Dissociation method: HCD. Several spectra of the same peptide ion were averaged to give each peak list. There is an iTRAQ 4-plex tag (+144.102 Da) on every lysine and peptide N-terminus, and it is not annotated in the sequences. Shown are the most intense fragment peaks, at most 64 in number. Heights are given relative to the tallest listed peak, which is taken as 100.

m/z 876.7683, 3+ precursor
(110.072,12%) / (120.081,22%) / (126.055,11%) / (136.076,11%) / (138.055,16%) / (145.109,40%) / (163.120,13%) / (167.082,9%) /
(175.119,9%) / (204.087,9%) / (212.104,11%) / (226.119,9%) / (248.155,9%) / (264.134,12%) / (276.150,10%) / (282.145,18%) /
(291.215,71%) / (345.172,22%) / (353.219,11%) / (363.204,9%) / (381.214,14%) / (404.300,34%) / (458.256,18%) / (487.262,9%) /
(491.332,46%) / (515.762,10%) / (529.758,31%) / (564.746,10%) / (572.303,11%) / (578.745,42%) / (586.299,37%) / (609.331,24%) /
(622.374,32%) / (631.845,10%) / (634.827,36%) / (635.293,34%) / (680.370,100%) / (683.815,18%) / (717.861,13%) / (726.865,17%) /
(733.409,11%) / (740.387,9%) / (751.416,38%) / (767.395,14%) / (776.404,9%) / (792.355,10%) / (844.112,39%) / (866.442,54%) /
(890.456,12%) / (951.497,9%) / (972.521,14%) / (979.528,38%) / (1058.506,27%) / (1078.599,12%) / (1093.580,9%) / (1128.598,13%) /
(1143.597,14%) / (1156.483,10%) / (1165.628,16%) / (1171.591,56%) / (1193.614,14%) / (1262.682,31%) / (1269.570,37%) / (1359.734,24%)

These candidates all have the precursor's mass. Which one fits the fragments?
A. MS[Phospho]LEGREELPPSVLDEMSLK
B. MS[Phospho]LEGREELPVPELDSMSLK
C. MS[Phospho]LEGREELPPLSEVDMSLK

Candidate A.

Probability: 99%
Fragment assignments: 291.215 -> y1; 404.300 -> y2; 491.332 -> y3; 622.374 -> y4; 751.416 -> y5; 866.442 -> y6; 979.528 -> y7; 1078.599 -> y8; 1165.628 -> y9; 1262.682 -> y10; 631.845 -> y10^2; 1359.734 -> y11; 680.370 -> y11^2; 972.521 -> y16^2; 1093.580 -> y18^2; 276.150 -> b1; 1156.483 -> b8; 578.745 -> b8^2; 1269.570 -> b9; 635.293 -> b9^2; 683.815 -> b10^2; 733.409 -> y5-18; 345.172 -> b2-98; 458.256 -> b3-98; 1058.506 -> b8-98; 529.758 -> b8-98^2; 1171.591 -> b9-98; 586.299 -> b9-98^2; 634.827 -> b10-98^2; 726.865 -> b12-98^2; 776.404 -> b13-98^2; 890.456 -> b15-98^2; 248.155 -> a1; 844.112 -> parent-98^3; 264.134 -> int(PPS-18); 282.145 -> int(PPS); 381.214 -> int(PPSV); 609.331 -> int(PPSVLD); 145.109 -> intact tag